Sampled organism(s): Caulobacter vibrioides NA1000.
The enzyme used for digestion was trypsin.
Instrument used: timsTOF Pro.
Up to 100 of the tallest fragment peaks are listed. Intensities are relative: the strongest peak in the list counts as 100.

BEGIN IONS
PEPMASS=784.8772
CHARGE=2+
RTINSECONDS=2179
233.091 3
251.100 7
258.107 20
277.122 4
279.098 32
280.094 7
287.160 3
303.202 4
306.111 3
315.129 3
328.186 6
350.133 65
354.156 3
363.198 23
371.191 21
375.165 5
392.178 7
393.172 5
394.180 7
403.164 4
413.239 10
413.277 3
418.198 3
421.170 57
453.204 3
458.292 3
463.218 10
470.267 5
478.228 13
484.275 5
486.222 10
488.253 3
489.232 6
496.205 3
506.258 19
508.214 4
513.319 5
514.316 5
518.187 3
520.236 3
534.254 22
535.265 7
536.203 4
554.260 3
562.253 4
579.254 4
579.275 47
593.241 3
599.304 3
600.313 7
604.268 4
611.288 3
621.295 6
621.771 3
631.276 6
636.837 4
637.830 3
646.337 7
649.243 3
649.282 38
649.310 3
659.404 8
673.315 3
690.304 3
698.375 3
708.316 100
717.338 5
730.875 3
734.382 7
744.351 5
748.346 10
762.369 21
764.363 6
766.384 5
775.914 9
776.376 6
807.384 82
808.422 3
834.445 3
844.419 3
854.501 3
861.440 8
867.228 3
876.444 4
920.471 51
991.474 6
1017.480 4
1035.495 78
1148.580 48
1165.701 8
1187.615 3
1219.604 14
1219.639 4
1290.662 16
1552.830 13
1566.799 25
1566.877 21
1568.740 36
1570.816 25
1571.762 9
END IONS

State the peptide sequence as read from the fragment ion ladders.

The neutral mass of the precursor (m/z 784.8772, 2+) is 1567.740 Da.

Here is the y series, read from the C-terminus and starting from water plus a proton (19.018):
y ion 363.198: +344.180 = a gap that this step does not resolve
y ion 478.228: +115.030 = D
y ion 579.275: +101.047 = T
y ion 708.316: +129.041 = E
y ion 807.384: +99.068 = V
y ion 920.471: +113.087 = L/I
y ion 1035.495: +115.024 = D
y ion 1148.580: +113.085 = L/I
y ion 1219.604: +71.024 = A
Step from the final y ion to the whole peptide (MH+): 349.14 = perhaps W + Y (order unknown)

b series from the N-terminal end, starting value H+ (1.007):
b2 279.098: +278.091 = perhaps D + Y, or F + M, or M + M(+15.99) (order unknown)
b3 350.133: +71.035 = A
b4 421.170: +71.037 = A
b5 534.254: +113.084 = L/I
b6 649.282: +115.028 = D
b7 762.369: +113.087 = L/I
b8 861.440: +99.071 = V

Combined: [gap 278.091]AALDLVETD[gap 344.180]. These steps give only the mass of each gap. Each L may be isoleucine.

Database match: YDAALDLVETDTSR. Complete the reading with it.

The gap of 278.091 is YD, calculated 278.090.
The gap of 344.180 is TSR, calculated 344.181.
Whole peptide: calculated 1567.737 Da, measured 1567.740.

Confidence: 0.99
Fragment annotation: y3 +TSR (363.198) | y4 +D (478.228) | y5 +T (579.275) | y6 +E (708.316) | y7 +V (807.384) | y8 +L (920.471) | y9 +D (1035.495) | y10 +L (1148.580) | y11 +A (1219.604) | y12 +A (1290.662) | b2 +YD (279.098) | b3 +A (350.133) | b4 +A (421.170) | b5 +L (534.254) | b6 +D (649.282) | b7 +L (762.369) | b8 +V (861.440) | y5-NH3 (562.253) | y6-H2O (690.304) | y9-H2O (1017.480) | y12-H2O^2 (636.837) | b4-H2O (403.164) | b6-H2O (631.276) | b7-H2O (744.351) | a2 (251.100) | a5 (506.258) | prec-NH3^2 (776.376) | prec (1568.740) | DAA internal (258.107) | DLV internal (328.186) | DAAL internal (371.191) | ALDL internal (413.239)